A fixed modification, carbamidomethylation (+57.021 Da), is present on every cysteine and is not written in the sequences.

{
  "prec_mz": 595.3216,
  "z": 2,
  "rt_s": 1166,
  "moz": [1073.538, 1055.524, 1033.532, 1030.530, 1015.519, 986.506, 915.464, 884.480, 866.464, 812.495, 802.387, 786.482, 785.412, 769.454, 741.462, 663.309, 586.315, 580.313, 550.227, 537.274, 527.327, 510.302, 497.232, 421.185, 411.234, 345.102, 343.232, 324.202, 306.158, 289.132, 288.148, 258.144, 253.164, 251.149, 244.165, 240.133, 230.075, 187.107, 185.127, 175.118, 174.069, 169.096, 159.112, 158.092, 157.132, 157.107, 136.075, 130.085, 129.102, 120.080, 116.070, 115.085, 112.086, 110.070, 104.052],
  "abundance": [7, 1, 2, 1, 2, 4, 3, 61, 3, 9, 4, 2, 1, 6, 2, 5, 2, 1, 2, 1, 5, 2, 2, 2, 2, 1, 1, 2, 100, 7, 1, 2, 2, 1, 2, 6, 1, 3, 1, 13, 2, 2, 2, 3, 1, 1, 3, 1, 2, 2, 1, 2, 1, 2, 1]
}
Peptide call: VSALRLEDMR
Confidence: 99%
Modified residues: none; Theoretical neutral mass: 1188.6285 Da; Intensity explained: 85%; Backbone bonds with an ion: 7 of 9; From protein: Ribulose bisphosphate carboxylase large chain (rbcL, Q9TK52); Observed mass: 1188.629 Da; Peptide ends: one end was not made by the enzyme
Peak labels:
306.158: y2
884.480: b8
175.118: y1
1073.538: y9-NH3
289.132: y2-NH3
769.454: b7
240.133: b3-H2O
527.327: b5
663.309: y5
986.506: y8-NH3
802.387: y6-NH3
866.464: b8-H2O
158.092: y1-NH3
915.464: y7-NH3
187.107: b2
421.185: y3
258.144: b3
159.112: a2
586.315: p-H2O++
550.227: y4
169.096: b2-H2O
741.462: a7
510.302: b5-NH3
1015.519: b9
112.086: imm. R-NH3
104.052: imm. M
157.107: y1-H2O
185.127: internal AL
157.132: internal AL-CO
537.274: y9-NH3++
288.148: y2-H2O

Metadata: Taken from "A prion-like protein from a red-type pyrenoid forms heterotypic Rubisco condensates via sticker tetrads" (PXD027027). This one is from Phaeodactylum tricornutum CCAP 1055/1. Co-immunoprecipitation of Rubisco from the diatom Phaeodactylum tricornutum was used to identify Rubisco-interacting proteins that could scaffold the pyrenoid, leading to the linker protein PYCO1. Pull-downs with an anti-Rubisco large subunit antibody were done with or without prior in vivo crosslinking with DSP to capture transient interactions. Sample conditions: strain: CCAP 1055/1; material: cells, soluble lysate fraction; extract: anti-Rubisco co-immunoprecipitation. Protein digestion was performed with trypsin. The fragmentation method was HCD, and the measurements were made on Q Exactive.